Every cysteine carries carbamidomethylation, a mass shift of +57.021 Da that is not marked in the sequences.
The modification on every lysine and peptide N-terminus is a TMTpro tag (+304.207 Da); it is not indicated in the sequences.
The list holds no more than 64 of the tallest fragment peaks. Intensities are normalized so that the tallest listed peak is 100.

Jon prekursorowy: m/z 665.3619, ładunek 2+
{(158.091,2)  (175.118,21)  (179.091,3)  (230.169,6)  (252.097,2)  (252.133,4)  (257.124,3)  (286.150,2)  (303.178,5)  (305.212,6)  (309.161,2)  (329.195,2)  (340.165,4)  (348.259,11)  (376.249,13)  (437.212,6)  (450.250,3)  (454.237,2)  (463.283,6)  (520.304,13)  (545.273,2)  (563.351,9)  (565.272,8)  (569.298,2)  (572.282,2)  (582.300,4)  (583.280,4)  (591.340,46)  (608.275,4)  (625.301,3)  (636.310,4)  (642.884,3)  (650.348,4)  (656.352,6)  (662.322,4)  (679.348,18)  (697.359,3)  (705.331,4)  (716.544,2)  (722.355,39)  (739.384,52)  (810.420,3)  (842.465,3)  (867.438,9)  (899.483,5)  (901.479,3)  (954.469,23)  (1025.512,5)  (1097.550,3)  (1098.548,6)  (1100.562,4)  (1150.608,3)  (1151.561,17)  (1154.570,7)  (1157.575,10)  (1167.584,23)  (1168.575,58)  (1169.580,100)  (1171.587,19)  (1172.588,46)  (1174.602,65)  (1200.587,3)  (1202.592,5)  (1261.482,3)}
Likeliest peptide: ASGAPPGGQQR
Conf.: secure
Elemental formula: C49[13C]7H93N17[15N]2O18
Calculated mass: 1328.7122 Da
Backbone bonds with an ion: 9 of 10
Protein: Synapsin-1 (SYN1, P17600)
Measured neutral mass: 1328.709 Da
Stretches of unproven order: none
Matched peaks: 158.091 [y1-17]; 175.118 [y1]; 252.133 [int. PPG]; 286.150 [y2-17]; 303.178 [y2]; 305.212 [intact tag]; 348.259 [a1]; 376.249 [b1]; 437.212 [int. PPGGQ]; 463.283 [b2]; 520.304 [b3]; 545.273 [y5]; 565.272 [int. PPGGQQ]; 591.340 [b4]; 625.301 [y6-17]; 656.352 [prec-18^2]; 722.355 [y7-17]; 739.384 [y7]; 810.420 [y8]; 842.465 [b7]; 867.438 [y9]; 899.483 [b8]; 954.469 [y10]

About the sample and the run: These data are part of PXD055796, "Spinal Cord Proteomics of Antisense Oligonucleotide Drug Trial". The biological material was derived from Homo sapiens. Sample conditions: run type: fraction series; material: spinal cord tissue; extract: high-pH reversed-phase peptide fraction; fraction: 57. Digestion was done with trypsin. Which instrument and fragmentation? Orbitrap Astral and HCD.